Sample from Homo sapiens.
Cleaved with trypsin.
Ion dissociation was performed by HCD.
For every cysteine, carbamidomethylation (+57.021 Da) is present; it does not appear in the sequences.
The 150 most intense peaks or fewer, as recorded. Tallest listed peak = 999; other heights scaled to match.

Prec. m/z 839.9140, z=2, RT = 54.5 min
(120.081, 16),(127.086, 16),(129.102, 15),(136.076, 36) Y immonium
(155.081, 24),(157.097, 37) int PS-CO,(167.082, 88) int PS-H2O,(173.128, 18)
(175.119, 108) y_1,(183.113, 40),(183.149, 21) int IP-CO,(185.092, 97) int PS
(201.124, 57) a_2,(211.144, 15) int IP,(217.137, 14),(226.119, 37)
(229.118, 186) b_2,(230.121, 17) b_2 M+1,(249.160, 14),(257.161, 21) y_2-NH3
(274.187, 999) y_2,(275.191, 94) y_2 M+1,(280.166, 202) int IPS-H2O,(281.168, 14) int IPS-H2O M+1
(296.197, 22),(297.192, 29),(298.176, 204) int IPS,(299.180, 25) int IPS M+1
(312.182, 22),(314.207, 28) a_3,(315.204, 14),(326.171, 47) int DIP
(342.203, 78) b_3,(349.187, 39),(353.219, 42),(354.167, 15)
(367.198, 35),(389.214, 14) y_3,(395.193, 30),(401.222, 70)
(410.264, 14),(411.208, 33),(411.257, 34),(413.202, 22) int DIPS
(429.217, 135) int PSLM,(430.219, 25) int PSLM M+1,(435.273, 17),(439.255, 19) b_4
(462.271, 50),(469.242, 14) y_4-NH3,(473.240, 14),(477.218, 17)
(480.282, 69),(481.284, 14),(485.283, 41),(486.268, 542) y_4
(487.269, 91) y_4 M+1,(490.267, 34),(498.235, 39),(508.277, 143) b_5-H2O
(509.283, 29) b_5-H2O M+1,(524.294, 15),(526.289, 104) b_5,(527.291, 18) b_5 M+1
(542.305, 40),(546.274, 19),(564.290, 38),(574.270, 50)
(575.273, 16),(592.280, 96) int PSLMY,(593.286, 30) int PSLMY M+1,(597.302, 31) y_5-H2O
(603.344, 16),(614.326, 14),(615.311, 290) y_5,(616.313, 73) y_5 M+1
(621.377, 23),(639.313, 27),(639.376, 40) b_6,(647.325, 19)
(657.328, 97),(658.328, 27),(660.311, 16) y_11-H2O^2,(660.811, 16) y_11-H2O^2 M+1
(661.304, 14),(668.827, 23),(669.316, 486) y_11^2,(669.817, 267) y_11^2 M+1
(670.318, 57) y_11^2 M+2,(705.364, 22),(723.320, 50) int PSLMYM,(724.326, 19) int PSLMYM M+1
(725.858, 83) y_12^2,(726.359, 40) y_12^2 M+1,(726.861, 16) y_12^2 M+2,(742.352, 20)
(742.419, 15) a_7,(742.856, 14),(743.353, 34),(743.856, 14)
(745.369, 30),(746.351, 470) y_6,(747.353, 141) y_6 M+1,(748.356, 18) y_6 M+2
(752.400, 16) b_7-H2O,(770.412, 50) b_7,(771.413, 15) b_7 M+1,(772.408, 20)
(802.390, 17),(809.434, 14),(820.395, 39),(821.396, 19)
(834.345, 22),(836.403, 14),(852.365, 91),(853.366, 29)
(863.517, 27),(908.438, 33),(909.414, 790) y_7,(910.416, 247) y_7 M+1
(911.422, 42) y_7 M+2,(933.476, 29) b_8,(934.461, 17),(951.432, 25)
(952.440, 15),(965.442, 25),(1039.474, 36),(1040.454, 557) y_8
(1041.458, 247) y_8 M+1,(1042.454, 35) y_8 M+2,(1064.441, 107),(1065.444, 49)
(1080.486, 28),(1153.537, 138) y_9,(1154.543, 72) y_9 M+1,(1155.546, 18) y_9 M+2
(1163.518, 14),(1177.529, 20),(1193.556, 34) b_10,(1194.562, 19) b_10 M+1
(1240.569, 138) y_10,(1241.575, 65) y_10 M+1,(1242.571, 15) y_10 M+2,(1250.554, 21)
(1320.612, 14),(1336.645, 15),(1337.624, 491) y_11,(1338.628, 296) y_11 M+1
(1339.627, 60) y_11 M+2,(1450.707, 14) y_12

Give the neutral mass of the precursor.
1677.813 Da, which is the difference m/z − 1.00728 multiplied by 2.

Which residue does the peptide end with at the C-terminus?
That is arginine (R).

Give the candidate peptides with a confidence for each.
1. IDIPSLMYMEPN[+0.9840]VR (0.99)

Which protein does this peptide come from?
Hydroperoxide isomerase ALOXE3 (ALOXE3, Q9BYJ1), residues 198 to 211.

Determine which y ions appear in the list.
y1, y2, y3, y4, y5, y6, y7, y8, y9, y10, y11 and y12.

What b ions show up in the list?
b2, b3, b4, b5, b6, b7, b8 and b10.

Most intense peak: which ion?
The signal at m/z 274.187 is annotated y_2: the last 2 residues (VR), charge 1+.